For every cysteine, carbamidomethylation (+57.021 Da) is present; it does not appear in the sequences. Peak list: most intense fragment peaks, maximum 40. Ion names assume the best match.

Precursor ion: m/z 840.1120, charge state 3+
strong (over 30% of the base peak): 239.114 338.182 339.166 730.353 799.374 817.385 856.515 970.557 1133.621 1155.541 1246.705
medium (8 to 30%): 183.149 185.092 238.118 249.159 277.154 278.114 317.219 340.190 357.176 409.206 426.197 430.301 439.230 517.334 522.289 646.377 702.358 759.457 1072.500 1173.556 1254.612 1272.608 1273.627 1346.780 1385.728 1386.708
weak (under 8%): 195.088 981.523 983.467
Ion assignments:
* 317.219 = y3
* 430.301 = y4
* 517.334 = y5
* 646.377 = y6
* 759.457 = y7
* 856.515 = y8
* 970.557 = y9
* 1133.621 = y10
* 1246.705 = y11
* 239.114 = b2
* 338.182 = b3
* 439.230 = b4
* 730.353 = b7
* 817.385 = b8
* 1072.500 = b11
* 1173.556 = b12
* 799.374 = b8-H2O
* 983.467 = b10-H2O
* 1155.541 = b12-H2O
* 1254.612 = b13-H2O
* 702.358 = a7
* 185.092 = internal SP
* 249.159 = internal LY-CO
* 277.154 = internal LY
* 278.114 = internal YN
* 340.190 = internal PIE
* 357.176 = internal PSAT
Leading candidate: THVTSGFSPSATVLYNPIESIGLK [99%]
Molecular formula: C114H180N28O36
Calculated monoisotopic mass: 2517.3115 Da
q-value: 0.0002
Observed mass: 2517.314 Da
Residues the ladder does not order: T1-H2, S5-F7, P9-A11, G22-K24

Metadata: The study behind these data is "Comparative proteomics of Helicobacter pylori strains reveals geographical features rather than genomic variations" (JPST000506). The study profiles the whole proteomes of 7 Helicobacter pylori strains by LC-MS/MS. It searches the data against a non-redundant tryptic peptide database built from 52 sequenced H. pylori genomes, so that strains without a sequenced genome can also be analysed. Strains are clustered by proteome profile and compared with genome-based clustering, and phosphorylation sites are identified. Recorded for this sample: organism: Helicobacter pylori. The digestion used trypsin.